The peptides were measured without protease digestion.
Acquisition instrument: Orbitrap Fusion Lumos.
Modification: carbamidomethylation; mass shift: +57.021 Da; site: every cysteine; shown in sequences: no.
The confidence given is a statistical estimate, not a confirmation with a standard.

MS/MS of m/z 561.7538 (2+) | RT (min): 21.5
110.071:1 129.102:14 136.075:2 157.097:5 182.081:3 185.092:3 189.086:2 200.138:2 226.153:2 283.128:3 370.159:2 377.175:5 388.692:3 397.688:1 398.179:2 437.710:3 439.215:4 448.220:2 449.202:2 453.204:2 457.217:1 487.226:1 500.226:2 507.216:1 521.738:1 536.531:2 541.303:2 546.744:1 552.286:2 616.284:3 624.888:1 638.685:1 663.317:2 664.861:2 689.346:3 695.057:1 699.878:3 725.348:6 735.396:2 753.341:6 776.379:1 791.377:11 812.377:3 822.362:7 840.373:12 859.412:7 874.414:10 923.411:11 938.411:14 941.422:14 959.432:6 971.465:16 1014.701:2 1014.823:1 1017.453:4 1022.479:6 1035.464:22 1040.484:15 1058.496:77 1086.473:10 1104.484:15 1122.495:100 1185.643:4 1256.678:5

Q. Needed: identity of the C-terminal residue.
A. It is tyrosine (Y).

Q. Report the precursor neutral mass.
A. That works out to 1121.493 Da: (m/z − 1.00728) × 2.

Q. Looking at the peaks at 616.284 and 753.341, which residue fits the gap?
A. The gap comes to 137.057. The residue that fits is histidine (H), residue mass 137.059.

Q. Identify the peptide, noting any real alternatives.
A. SPM[+15.9949]QRHSTY (near certain)

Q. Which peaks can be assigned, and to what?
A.
y1 182.081
y2 283.128
y3 370.159
y4 507.216
y5 663.317
y6 791.377
y7 938.411
y8 1035.464
b2 185.092
b5 616.284
b6 753.341
b6++ 377.175
b7 840.373
b8 941.422
y7-CH4SO 874.414
y8-CH4SO 971.465
y8-H2O 1017.453
b5-CH4SO 552.286
b6-CH4SO 689.346
b7-CH4SO 776.379
b7-H2O 822.362
b8-H2O 923.411
a2 157.097
a6 725.348
a7 812.377
prec 1122.495
immonium H 110.071
immonium Y 136.075